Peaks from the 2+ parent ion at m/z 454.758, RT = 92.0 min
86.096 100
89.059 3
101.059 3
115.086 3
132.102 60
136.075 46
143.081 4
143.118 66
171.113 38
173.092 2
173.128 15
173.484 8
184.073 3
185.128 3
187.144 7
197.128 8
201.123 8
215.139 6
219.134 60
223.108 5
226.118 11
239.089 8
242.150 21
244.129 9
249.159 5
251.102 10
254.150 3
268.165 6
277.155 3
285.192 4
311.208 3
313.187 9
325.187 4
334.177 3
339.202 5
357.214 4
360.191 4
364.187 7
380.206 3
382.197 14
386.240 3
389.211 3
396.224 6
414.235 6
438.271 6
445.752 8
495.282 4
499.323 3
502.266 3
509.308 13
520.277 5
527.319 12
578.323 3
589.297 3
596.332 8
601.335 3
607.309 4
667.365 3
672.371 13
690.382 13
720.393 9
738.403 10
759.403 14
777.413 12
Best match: GLAATLYSL (99%)
Mods: none | Formula: C42H69N9O13 | Calculated mass: 907.5015 Da | Measured neutral mass: 907.501 Da | Stretches of unproven order: G1-L2
Annotated peaks:
y1: 132.102
y2: 219.134
y3: 382.197
y4: 495.282
y5: 596.332
y6: 667.365
y7: 738.403
b2: 171.113
b3: 242.150
b4: 313.187
b5: 414.235
b6: 527.319
b7: 690.382
b8: 777.413
y2-H2O: 201.123
y3-H2O: 364.187
y5-H2O: 578.323
y7-H2O: 720.393
b5-H2O: 396.224
b6-H2O: 509.308
b7-H2O: 672.371
b8-H2O: 759.403
a2: 143.118
a4: 285.192
a5: 386.240
a6: 499.323
precursor-H2O++: 445.752
int AA-CO: 115.086
int AA: 143.081
int AT: 173.092
int LA: 185.128
int TL-CO: 187.144
int TL-H2O: 197.128
int TL: 215.139
int YS-CO: 223.108
int AAT-H2O: 226.118
int AAT: 244.129
int LY-CO: 249.159
int YS: 251.102
int LY: 277.155
int LAAT: 357.214
immonium L/I: 86.096
immonium Y: 136.075

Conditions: Sample origin: Homo sapiens. Experimental condition: run type: fraction series; strain: SK-N-MC expressing HLA-A*02:01; material: cells; health: Ewing sarcoma; treatment: interferon gamma; dose: 100 IU/mL; time: 24 h; extract: HLA class I peptides (bb7.2 immunoprecipitation); fraction: 10. The workflow contained no protease digestion step. The spectra come from Orbitrap Fusion, and fragmentation was by HCD.